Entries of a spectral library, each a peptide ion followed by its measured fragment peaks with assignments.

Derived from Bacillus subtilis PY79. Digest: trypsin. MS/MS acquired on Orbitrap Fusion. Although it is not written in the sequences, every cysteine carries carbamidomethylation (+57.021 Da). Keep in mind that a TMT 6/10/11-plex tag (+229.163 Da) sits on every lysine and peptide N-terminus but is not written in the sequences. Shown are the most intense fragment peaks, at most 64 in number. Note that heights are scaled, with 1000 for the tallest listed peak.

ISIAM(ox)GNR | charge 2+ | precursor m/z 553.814
[110.072, 33],
[112.087, 15] imm. R-NH3,
[136.076, 11],
[158.093, 29] y(1)-NH3,
[159.133, 15],
[175.119, 83] y(1),
[176.160, 34],
[188.160, 30],
[195.077, 21],
[230.171, 273] intact tag,
[248.181, 113],
[255.109, 22],
[259.272, 926],
[272.136, 22] y(2)-NH3,
[312.131, 21],
[315.260, 91] a(1),
[329.158, 15] y(3)-NH3,
[343.255, 58] b(1),
[346.184, 32] y(3),
[358.230, 19],
[376.277, 60],
[395.168, 15],
[401.190, 27],
[402.292, 19] a(2),
[412.195, 17],
[429.221, 12] y(4)-CH4SO,
[430.288, 64] b(2),
[458.225, 26],
[472.228, 23],
[483.233, 11],
[486.297, 58],
[493.784, 27],
[500.259, 21] y(5)-CH4SO,
[515.377, 114] a(3),
[525.362, 11] b(3)-H2O,
[543.372, 79] b(3),
[575.403, 11],
[586.341, 16],
[586.414, 14] a(4),
[613.343, 16] y(6)-CH4SO,
[614.409, 119] b(4),
[683.349, 12],
[697.447, 37] b(5)-CH4SO,
[700.376, 145] y(7)-CH4SO,
[751.959, 43],
[754.468, 35] b(6)-CH4SO,
[764.374, 11] y(7),
[813.459, 44],
[814.434, 21],
[867.474, 39],
[884.492, 357],
[912.540, 15],
[913.488, 11],
[931.485, 13],
[948.491, 31],
[1015.599, 20],
[1024.596, 40],
[1042.623, 1000],
[1091.598, 43],
[1106.623, 88] precursor,
[1302.796, 18],
[1430.876, 31],
[1484.887, 45],
[1501.907, 181]
P(correct): 99%

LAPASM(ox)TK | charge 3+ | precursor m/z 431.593
[110.071, 39],
[136.076, 24],
[141.102, 16] internal AP-CO,
[143.081, 11],
[153.066, 33],
[154.050, 20],
[169.097, 14] internal AP,
[171.076, 11],
[176.160, 40],
[188.160, 26],
[230.170, 402] intact tag,
[238.119, 31],
[248.181, 71],
[257.268, 295],
[259.262, 327],
[259.274, 283],
[259.287, 15],
[265.155, 11],
[286.160, 12],
[306.190, 26],
[313.244, 30],
[315.260, 130] a(1),
[324.200, 12],
[330.271, 11],
[331.255, 11],
[339.234, 12],
[342.271, 15],
[343.255, 334] b(1),
[367.230, 38],
[376.276, 411] y(1),
[386.261, 16],
[386.297, 101] a(2),
[399.775, 15],
[402.255, 75],
[413.289, 25],
[414.292, 1000] b(2),
[416.271, 22],
[433.298, 20],
[438.267, 28],
[459.314, 63] y(2)-H2O,
[467.355, 16],
[477.324, 319] y(2),
[487.309, 57],
[489.361, 18],
[511.345, 78] b(3),
[514.319, 22],
[542.352, 82],
[554.387, 145] a(4),
[560.362, 70] y(3)-CH4SO,
[582.383, 216] b(4),
[594.345, 19],
[611.374, 23],
[612.357, 14],
[624.360, 12] y(3),
[629.384, 108],
[641.419, 44] a(5),
[647.394, 58] y(4)-CH4SO,
[651.404, 157] b(5)-H2O,
[669.415, 56] b(5),
[700.420, 18],
[706.445, 21],
[718.432, 21] y(5)-CH4SO,
[770.464, 20],
[1392.743, 13]
P(correct): 99%

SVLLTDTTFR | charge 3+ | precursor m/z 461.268
[110.071, 153],
[120.081, 105] imm. F,
[123.042, 25],
[158.092, 79] y(1)-NH3,
[171.076, 42],
[175.119, 163] y(1),
[176.160, 39],
[181.084, 30],
[183.063, 24],
[189.087, 32] internal TD-CO,
[195.099, 25],
[197.079, 27],
[217.082, 52] internal TD,
[221.129, 46],
[230.170, 249] intact tag,
[247.119, 31],
[248.181, 157],
[255.121, 124],
[259.144, 146],
[259.266, 446],
[269.136, 52],
[282.109, 25],
[287.139, 39],
[289.208, 50] a(1),
[300.120, 43],
[305.161, 120] y(2)-NH3,
[313.163, 25],
[317.203, 326] b(1),
[322.188, 85] y(2),
[329.158, 50],
[376.276, 167],
[379.187, 38],
[386.261, 54],
[388.277, 252] a(2),
[398.261, 60] b(2)-H2O,
[406.209, 35] y(3)-NH3,
[415.288, 36],
[416.272, 909] b(2),
[423.236, 124] y(3),
[433.263, 23],
[444.226, 33],
[473.330, 31],
[475.345, 42],
[477.325, 43],
[480.258, 65],
[501.361, 150] a(3),
[506.273, 28] y(4)-H2O,
[524.284, 408] y(4),
[529.356, 1000] b(3),
[606.368, 38],
[614.445, 33] a(4),
[621.302, 55] y(5)-H2O,
[622.295, 26],
[639.312, 250] y(5),
[642.441, 173] b(4),
[696.333, 42],
[722.349, 78] y(6)-H2O,
[740.360, 247] y(6),
[750.344, 42],
[768.519, 23],
[835.434, 62] y(7)-H2O,
[853.443, 51] y(7),
[904.569, 24],
[921.584, 41]
P(correct): 99%

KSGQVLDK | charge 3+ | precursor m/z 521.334
[176.160, 13],
[188.160, 10],
[219.147, 11],
[230.170, 89] intact tag,
[259.267, 490],
[376.276, 108] y(1),
[429.303, 16],
[435.293, 13],
[491.304, 55] y(2),
[559.433, 28] a(1),
[587.430, 26] b(1),
[604.388, 74] y(3),
[646.467, 19] a(2),
[674.461, 15] b(2),
[701.417, 11],
[703.487, 12] a(3),
[731.483, 39] b(3),
[748.509, 21],
[772.484, 11],
[801.483, 16],
[831.538, 133],
[859.542, 198] b(4),
[883.536, 30],
[888.537, 18] y(6),
[914.568, 15],
[930.614, 104] a(5),
[958.609, 103] b(5),
[975.568, 41] y(7),
[1028.591, 51],
[1043.695, 14] a(6),
[1046.601, 12],
[1071.694, 54] b(6),
[1174.696, 18],
[1186.720, 153] b(7),
[1204.732, 44],
[1228.710, 25],
[1245.737, 120],
[1247.732, 116],
[1332.826, 48],
[1374.839, 16],
[1386.843, 83],
[1403.861, 533],
[1432.859, 14],
[1544.967, 56],
[1561.990, 1000] precursor
P(correct): 99%

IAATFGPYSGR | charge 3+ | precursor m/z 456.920
[110.072, 22],
[115.087, 20],
[120.081, 1000] imm. F,
[136.076, 76] imm. Y,
[155.082, 95] internal GP,
[158.093, 68] y(1)-NH3,
[175.119, 111] y(1),
[176.160, 27],
[178.235, 19],
[205.098, 27] internal FG,
[215.114, 50] y(2)-NH3,
[221.129, 32],
[223.108, 17] internal YS-CO,
[230.171, 308] intact tag,
[232.141, 56] y(2),
[233.129, 170] internal PY-CO,
[248.181, 50],
[251.103, 19] internal YS,
[257.268, 133],
[259.262, 120],
[259.275, 112],
[261.124, 54] internal PY,
[302.147, 90] y(3)-NH3,
[315.260, 184] a(1),
[318.146, 24] internal GPY,
[319.173, 333] y(3),
[325.163, 25],
[342.271, 22],
[343.255, 386] b(1),
[348.156, 34] internal PYS,
[353.197, 18],
[386.297, 73] a(2),
[405.178, 26] internal GPYS,
[414.292, 682] b(2),
[429.303, 21],
[447.199, 19],
[464.226, 37] y(4)-H2O,
[465.210, 51] y(4)-NH3,
[482.237, 690] y(4),
[484.327, 18],
[485.330, 841] b(3),
[494.282, 56],
[537.325, 23],
[540.373, 54],
[542.351, 191],
[542.389, 24],
[558.383, 164] a(4),
[561.279, 42] y(5)-H2O,
[562.264, 57] y(5)-NH3,
[565.320, 160],
[568.367, 620] b(4)-H2O,
[579.290, 782] y(5),
[585.376, 38],
[586.378, 784] b(4),
[618.301, 29] y(6)-H2O,
[619.286, 66] y(6)-NH3,
[636.311, 602] y(6),
[664.388, 70],
[687.441, 69],
[705.451, 56] a(5),
[715.436, 39] b(5)-H2O,
[733.446, 53] b(5),
[783.380, 130] y(7),
[790.468, 93] b(6)
P(correct): 99%

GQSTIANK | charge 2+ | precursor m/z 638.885
[107.967, 13],
[110.072, 12],
[150.097, 27],
[150.112, 50],
[150.127, 24],
[175.119, 16],
[176.160, 21],
[178.234, 38],
[188.160, 21],
[230.171, 238] intact tag,
[248.181, 98],
[259.274, 753],
[287.193, 36] b(1),
[304.218, 11],
[315.265, 10],
[376.277, 59] y(1),
[387.257, 25] a(2),
[403.234, 10],
[415.252, 46] b(2),
[473.293, 14] y(2)-NH3,
[490.320, 52] y(2),
[502.284, 33] b(3),
[559.302, 14],
[561.358, 100] y(3),
[575.334, 59] a(4),
[585.321, 33] b(4)-H2O,
[603.332, 92] b(4),
[607.373, 15],
[607.880, 24],
[616.875, 28],
[629.880, 20] precursor-H2O^2,
[630.375, 34] precursor-NH3^2,
[674.442, 41] y(4),
[688.419, 32] a(5),
[698.401, 10] b(5)-H2O,
[716.416, 107] b(5),
[775.489, 30] y(5),
[787.453, 76] b(6),
[862.523, 50] y(6),
[901.497, 43] b(7),
[902.484, 39],
[919.506, 40],
[947.570, 31],
[990.571, 15],
[1047.600, 43],
[1056.625, 15],
[1074.614, 12],
[1075.607, 18],
[1100.632, 21],
[1101.616, 69],
[1118.634, 478],
[1168.372, 12],
[1181.705, 12],
[1276.766, 1000] precursor
P(correct): 99%